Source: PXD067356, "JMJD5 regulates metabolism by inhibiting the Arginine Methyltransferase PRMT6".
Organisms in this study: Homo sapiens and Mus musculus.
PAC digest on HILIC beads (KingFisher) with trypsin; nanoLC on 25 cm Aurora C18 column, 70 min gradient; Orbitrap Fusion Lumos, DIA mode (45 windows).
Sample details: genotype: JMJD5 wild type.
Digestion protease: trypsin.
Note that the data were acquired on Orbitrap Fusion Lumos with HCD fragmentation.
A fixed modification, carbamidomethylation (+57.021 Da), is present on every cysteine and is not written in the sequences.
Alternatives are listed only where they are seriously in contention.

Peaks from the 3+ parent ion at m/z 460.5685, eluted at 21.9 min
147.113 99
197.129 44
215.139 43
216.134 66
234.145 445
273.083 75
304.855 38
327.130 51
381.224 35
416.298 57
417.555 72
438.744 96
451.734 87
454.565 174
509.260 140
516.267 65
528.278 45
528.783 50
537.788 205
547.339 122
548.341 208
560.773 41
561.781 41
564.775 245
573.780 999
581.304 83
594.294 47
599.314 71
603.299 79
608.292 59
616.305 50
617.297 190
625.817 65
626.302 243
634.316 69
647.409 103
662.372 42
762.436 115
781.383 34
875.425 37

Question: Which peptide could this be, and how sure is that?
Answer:
- ELREAFERDSK (99%)

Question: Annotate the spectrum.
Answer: 147.113 is y(1)+, 215.139 is a(2)+, 216.134 is y(2)-H2O+, 234.145 is y(2)+, 381.224 is b(3)-H2O+, 417.555 is y(10)+++, 454.565 is prec-H2O+++, 516.267 is b(8)++, 528.278 is b(4)+, 560.773 is y(9)-NH3++, 564.775 is b(9)-H2O++, 573.780 is b(9)++, 581.304 is b(5)-H2O+, 599.314 is b(5)+, 608.292 is b(10)-H2O++, 616.305 is y(5)-H2O+, 617.297 is b(10)++, 634.316 is y(5)+, 781.383 is y(6)+, 875.425 is b(7)+